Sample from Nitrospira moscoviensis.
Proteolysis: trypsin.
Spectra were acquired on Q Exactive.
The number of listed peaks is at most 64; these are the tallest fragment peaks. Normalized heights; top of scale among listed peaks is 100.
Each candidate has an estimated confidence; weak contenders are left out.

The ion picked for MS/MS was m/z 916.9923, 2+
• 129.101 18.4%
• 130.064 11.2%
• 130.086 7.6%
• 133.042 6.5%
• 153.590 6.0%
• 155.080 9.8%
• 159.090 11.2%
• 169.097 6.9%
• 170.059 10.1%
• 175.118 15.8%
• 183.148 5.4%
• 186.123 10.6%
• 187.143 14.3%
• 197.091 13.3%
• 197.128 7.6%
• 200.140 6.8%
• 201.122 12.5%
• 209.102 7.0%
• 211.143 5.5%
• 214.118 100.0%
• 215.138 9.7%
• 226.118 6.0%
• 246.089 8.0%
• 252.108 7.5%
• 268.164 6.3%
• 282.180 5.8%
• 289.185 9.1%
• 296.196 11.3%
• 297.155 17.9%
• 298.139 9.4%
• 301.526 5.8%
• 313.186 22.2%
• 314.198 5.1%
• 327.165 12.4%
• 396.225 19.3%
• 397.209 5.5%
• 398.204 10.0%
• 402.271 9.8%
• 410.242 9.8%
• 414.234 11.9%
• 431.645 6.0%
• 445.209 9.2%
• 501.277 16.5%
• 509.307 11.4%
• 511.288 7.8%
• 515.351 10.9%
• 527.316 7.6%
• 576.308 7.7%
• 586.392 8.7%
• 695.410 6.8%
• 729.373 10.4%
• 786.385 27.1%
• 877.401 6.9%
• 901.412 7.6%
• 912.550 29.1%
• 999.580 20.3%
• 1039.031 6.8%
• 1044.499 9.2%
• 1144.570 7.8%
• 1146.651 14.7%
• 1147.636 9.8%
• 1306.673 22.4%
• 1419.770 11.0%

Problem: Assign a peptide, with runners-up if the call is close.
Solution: VNVTLC(+57.02)FSPTQALLAAK
Match confidence: high

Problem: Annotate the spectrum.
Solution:
b2: 214.118
y9: 912.550
y12: 1306.673
b3: 313.186
y10: 999.580
b4-H2O: 396.225
y1-H2O: 129.101
y11: 1146.651
int(TL-CO): 187.143
b2-NH3: 197.091
y2-NH3: 201.122
int(PTQ): 327.165
b4: 414.234
b5-H2O: 509.307
y13: 1419.770
y5: 515.351
a2: 186.123
int(PTQA): 398.204
y4: 402.271
int(TL): 215.138
y3: 289.185
y6: 586.392
int(PTQAL): 511.288
int(TL-H2O): 197.128
y1-NH3: 130.086
b5: 527.316
y2-H2O: 200.140
immonium C(cam): 133.042
b4-NH3: 397.209

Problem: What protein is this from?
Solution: Probable transaldolase (tal, A0A0K2G788), residues 104 to 120.